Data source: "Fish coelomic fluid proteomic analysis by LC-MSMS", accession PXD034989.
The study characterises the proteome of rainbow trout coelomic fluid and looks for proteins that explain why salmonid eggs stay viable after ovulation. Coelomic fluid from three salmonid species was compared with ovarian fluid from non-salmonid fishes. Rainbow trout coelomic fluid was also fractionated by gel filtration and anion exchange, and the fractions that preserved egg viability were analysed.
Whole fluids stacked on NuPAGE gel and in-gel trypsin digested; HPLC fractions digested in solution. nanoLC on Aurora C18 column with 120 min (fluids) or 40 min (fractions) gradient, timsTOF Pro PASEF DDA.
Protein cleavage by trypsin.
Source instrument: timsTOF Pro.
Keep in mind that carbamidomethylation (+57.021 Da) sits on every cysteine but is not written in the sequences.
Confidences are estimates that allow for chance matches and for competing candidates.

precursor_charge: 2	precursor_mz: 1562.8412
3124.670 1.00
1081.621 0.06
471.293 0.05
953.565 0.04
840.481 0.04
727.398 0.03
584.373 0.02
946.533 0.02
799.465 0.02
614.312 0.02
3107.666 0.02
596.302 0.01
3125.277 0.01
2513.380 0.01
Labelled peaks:
471.293,y(4)
584.373,y(5) +L
799.465,y(7) +SQ
946.533,y(8) +F
614.312,b(6)
727.398,b(7) +L
840.481,b(8) +L
953.565,b(9) +L
1081.621,b(10) +Q
596.302,b(6)-H2O
3124.670,precursor
Peptide call: AIDQSVLLLQPEQELSLDSVFSQLPVQK
ID confidence: 0.90
Mass error: -0.8 ppm; Bond coverage: 9 of 27; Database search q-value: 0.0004; Neutral mass: 3123.668 Da; Order not fixed by the main ion series: A1-V6, P11-V20, S22-Q23, P25-K28